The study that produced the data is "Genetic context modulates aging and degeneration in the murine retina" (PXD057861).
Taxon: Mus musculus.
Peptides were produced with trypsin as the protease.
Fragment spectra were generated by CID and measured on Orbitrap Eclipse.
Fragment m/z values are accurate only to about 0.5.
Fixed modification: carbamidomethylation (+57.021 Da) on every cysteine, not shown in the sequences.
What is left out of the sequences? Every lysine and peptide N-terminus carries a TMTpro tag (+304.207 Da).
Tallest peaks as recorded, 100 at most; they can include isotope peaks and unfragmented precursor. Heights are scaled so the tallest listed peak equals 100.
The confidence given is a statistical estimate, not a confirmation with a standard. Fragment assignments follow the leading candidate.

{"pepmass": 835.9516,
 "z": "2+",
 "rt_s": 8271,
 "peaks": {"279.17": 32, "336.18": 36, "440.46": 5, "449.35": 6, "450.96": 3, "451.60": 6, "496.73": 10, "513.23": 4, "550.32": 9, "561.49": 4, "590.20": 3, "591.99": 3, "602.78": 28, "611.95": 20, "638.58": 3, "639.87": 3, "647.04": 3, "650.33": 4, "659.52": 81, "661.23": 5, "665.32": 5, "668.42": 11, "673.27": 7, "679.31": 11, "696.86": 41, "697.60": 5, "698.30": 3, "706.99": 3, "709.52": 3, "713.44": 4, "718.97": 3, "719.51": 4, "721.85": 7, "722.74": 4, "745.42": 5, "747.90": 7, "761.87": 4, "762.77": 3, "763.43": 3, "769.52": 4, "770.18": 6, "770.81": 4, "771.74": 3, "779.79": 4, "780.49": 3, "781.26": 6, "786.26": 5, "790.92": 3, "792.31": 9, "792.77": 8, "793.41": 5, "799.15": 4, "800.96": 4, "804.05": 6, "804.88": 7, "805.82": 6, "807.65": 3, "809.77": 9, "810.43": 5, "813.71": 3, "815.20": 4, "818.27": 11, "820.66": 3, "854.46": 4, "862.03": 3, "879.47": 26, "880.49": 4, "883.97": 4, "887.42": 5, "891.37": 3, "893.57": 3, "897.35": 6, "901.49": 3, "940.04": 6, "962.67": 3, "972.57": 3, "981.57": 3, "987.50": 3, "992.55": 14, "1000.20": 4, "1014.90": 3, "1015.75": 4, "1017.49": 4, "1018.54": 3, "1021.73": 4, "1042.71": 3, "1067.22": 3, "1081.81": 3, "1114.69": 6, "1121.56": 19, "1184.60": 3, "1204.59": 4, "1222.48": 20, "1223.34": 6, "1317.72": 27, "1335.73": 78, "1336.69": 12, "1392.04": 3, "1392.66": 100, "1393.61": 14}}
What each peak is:
- y2 +PY, 279.17
- y3 +G, 336.18
- y4 +L, 449.35
- y5 +T, 550.32
- y6 +E, 679.31
- y7 +L, 792.31
- y8 +V, 891.37
- b5, 780.49
- b6 +V, 879.47
- b7 +L, 992.55
- b8 +E, 1121.56
- b10 +TL, 1335.73
- b11 +G, 1392.66
- y6-H2O, 661.23
- b9-H2O, 1204.59
- b10-H2O, 1317.72
- b6 isotope, 880.49
- b10 isotope, 1336.69
- b11 isotope, 1393.61
Ranked matches:
- FADAAVLETLGPY - 0.99
Modifications: only the fixed ones | Chemical formula: C72[13C]7H120N14[15N]2O23 | Mass error: -0.1 ppm | Matched intensity: 44% | Taxon: Mus musculus | Precursor neutral mass: 1669.889 Da | Cleavage: one end was not made by the enzyme | Order not shown by the fragments: F1-A5, P12-Y13